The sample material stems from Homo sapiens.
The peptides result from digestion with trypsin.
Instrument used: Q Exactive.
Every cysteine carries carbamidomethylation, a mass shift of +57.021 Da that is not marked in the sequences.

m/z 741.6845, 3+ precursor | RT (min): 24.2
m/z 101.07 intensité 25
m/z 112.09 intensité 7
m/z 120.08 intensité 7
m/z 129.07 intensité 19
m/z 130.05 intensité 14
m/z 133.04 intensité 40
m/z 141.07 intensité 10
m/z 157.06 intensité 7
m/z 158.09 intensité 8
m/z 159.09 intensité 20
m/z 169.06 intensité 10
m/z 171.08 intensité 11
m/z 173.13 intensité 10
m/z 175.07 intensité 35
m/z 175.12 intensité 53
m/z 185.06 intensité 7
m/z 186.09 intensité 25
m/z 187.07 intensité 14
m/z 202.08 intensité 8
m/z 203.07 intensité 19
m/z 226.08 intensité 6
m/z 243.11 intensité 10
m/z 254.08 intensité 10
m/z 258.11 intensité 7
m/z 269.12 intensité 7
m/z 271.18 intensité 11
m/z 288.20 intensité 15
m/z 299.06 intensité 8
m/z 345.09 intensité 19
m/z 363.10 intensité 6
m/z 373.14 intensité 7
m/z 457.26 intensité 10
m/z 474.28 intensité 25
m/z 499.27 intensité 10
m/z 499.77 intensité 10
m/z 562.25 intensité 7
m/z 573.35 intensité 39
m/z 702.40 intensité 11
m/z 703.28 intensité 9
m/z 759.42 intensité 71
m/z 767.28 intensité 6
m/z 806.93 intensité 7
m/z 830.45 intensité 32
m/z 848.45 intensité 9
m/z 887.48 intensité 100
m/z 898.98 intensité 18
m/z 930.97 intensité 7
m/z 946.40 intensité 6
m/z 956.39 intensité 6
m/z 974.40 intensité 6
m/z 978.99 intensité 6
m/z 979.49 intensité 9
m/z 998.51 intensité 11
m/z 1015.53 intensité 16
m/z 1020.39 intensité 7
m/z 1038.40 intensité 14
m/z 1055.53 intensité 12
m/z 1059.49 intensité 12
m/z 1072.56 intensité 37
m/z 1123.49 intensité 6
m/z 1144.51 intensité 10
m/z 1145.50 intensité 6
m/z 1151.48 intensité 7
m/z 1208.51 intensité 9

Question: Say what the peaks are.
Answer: 101.07 imm(Q), 112.09 imm(R-NH3), 129.07 int(GA), 133.04 imm(C(cam)), 158.09 y1-NH3, 159.09 imm(W), 169.06 int(GE-H2O), 175.07 a2, 175.12 y1, 185.06 b2-H2O, 186.09 int(GQ), 187.07 int(GE), 203.07 b2, 243.11 int(GQG), 258.11 int(AGE), 271.18 y2-NH3, 288.20 y2, 345.09 b3-H2O, 363.10 b3, 457.26 y3-NH3, 474.28 y3, 499.27 y9-H2O^2+, 499.77 y9-H2O^2+ 13C, 573.35 y4, 702.40 y5, 703.28 b6-CH4SO, 759.42 y6, 767.28 b6, 806.93 y15^2+, 830.45 y7, 887.48 y8, 898.98 y17-CH4SO^2+, 930.97 y17^2+, 974.40 b9-CH4SO, 998.51 y9-NH3, 1015.53 y9, 1020.39 b9-H2O, 1038.40 b9, 1055.53 y10-NH3, 1072.56 y10, 1123.49 a10, 1144.51 b11-CH4SO, 1151.48 b10, 1208.51 b11

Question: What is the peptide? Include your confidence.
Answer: DSCTM[+15.9949]RPSSLGQGAGEVWLR, probability 99%